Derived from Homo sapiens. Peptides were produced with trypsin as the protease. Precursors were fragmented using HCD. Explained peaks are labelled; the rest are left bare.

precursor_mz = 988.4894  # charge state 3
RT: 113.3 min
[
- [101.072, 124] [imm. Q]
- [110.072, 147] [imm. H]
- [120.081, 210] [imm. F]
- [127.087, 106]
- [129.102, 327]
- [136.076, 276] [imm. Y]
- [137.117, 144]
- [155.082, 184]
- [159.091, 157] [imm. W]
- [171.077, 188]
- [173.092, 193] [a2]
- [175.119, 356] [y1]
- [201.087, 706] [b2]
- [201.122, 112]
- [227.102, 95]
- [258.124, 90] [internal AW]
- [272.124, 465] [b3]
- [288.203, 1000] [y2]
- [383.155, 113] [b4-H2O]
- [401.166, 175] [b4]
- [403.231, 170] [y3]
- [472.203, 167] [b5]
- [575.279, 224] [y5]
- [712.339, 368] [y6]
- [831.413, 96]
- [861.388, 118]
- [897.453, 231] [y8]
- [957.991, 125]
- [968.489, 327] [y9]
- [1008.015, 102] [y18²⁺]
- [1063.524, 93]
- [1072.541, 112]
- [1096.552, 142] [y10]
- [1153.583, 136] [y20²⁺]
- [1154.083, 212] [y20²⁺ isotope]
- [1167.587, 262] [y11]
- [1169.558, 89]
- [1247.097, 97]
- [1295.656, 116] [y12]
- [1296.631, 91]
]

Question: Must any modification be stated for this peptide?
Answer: No, there is none to report.

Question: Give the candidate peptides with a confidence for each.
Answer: AEAEAWYQTKFETLQAQAGKHGDDLR
Confidence in the match: 99%
Not ruled out: n/a